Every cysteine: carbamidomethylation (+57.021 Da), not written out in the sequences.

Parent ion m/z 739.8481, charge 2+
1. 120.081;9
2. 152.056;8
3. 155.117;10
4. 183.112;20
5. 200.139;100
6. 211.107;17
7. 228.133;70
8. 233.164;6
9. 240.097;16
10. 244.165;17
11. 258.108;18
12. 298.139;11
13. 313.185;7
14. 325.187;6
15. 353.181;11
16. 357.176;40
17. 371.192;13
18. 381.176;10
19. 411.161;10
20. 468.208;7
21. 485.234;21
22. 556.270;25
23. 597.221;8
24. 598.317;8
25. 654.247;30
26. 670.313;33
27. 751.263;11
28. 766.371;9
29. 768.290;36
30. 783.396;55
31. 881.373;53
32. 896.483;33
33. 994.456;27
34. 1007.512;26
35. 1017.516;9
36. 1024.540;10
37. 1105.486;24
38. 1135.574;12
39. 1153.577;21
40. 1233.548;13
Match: NLEQILNGGES[Phospho]PK
Confidence: 99%
Chemical formula: C59H100N17O25P; Mass error: +0.2 ppm; Share of listed intensity explained: 84%; Bond coverage: 9 of 12; Organism: Mus musculus; Neutral mass: 1477.682 Da; Residues the ladder does not order: N1-L2, G9-E10, P12-K13
Fragment annotation:
a2: 200.139
b2-17: 211.107
b2: 228.133
internal EQ-18: 240.097
y2: 244.165
internal EQ: 258.108
y3-98: 313.185
internal LEQ-18: 353.181
b3: 357.176
internal LEQ: 371.192
y3: 411.161
b4-17: 468.208
b4: 485.234
y6-98: 556.270
y5: 597.221
b5: 598.317
y6: 654.247
y7-98: 670.313
y7-17: 751.263
y7: 768.290
y8-98: 783.396
y8: 881.373
y9-98: 896.483
y9: 994.456
y10-98: 1024.540
y10-17: 1105.486
y11-98: 1153.577
y11-18: 1233.548

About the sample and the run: Species: Mus musculus. The study asks how doxorubicin-induced reprogramming of tumour endothelial cells alters angiocrine signalling and promotes chemoresistance in the MMTV-PyMT mouse breast cancer model. For phosphoproteomics, MMTV-PyMT tumour-derived cancer cells were primed with conditioned media from tumour endothelial cells treated with vehicle or doxorubicin, then treated with vehicle (PBS) or doxorubicin for 45 minutes or 2 days. Conditions of this sample: strain: MMTV-PyMT tumour-derived cancer cells; material: cultured tumour epithelial cells; time: 2 days; extract: phosphopeptides (TiO2 enrichment). The enzyme used for digestion was trypsin. Mass spectrometer used: Q Exactive.